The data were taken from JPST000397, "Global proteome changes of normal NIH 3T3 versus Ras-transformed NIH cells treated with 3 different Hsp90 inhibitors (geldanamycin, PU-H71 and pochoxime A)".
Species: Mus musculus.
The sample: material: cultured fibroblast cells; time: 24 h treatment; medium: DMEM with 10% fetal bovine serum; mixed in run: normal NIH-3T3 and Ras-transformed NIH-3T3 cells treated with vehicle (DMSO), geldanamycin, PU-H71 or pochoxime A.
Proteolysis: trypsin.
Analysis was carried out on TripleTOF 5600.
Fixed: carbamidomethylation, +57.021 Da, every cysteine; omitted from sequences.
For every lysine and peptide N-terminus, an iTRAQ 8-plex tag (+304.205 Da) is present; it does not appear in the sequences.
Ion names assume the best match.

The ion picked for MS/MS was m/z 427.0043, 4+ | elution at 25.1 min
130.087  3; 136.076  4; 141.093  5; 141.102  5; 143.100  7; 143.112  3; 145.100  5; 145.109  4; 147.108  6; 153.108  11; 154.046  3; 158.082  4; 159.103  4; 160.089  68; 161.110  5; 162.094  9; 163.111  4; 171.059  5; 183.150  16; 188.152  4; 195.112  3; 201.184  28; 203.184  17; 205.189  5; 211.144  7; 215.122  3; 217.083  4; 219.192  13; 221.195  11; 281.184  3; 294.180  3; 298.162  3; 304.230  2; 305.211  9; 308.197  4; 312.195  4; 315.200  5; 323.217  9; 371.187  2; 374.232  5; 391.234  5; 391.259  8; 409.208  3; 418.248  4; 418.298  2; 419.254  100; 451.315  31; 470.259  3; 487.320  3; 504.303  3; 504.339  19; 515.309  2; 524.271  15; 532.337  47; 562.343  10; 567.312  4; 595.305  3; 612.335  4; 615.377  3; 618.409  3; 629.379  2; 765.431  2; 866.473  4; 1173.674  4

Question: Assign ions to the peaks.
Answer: y1 = 451.315, y4 = 765.431, y5 = 866.473, y8 = 1173.674, b1 = 419.254, b2 = 532.337, y2-17 = 562.343, b2-17 = 515.309, a1 = 391.259, a2 = 504.339, internal LPP = 308.197, internal PPLTD = 524.271, internal PPLTDA = 595.305, tag ion = 305.211

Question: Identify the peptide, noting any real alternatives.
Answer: NLPPLTDAQK
Confidence: very strong

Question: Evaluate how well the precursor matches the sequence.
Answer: Error -8.8 ppm vs. calculated m/z 427.0081.